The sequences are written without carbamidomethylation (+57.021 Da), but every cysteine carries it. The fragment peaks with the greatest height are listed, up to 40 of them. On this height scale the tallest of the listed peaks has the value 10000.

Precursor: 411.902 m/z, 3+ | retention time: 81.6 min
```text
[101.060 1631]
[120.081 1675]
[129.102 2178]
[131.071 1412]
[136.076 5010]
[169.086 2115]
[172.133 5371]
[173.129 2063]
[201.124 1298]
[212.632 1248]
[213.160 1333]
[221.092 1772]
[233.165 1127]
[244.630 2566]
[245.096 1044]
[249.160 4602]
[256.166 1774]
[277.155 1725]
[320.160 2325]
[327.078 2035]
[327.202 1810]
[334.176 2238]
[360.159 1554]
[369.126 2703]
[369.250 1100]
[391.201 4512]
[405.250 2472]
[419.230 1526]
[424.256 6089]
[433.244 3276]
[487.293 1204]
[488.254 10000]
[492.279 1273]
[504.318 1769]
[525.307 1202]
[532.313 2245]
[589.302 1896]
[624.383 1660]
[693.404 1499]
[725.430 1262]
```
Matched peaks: {"391.20": "y3", "488.25": "y4", "244.63": "y4++", "589.30": "y5", "277.16": "b2", "334.18": "b3", "433.24": "b4", "532.31": "b5", "129.10": "y1-H2O", "327.20": "y3-CH4SO", "424.26": "y4-CH4SO", "212.63": "y4-CH4SO++", "525.31": "y5-CH4SO", "249.16": "a2", "405.25": "a4", "504.32": "a5", "256.17": "internal GVV", "320.16": "internal YGV", "369.25": "internal GVVL", "419.23": "internal YGVV", "136.08": "imm(Y)"}
First choice: LYGVVLTPPM(+15.99)K - 99%
PTMs: oxidation on M10
Elemental formula: C58H96N12O15S
Calculated mass: 1232.6839 Da
Matched intensity: 64%
Bonds covered: 7 of 10
Protein match: Activated CDC42 kinase 1 (TNK2, Q07912)
Position in protein: 192-202
Neutral mass: 1232.684 Da
Stretches of unproven order: L1-Y2, P9-K11

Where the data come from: Organism of origin: Homo sapiens. Sample conditions: strain: Kit225; material: T-cells; silac mix: unstimulated (light), IL-2 5 min (medium), IL-15 5 min (heavy); method: triple SILAC, Q Exactive; extract: phosphotyrosine immunoprecipitation. The enzyme used for digestion was trypsin. Fragmented using HCD.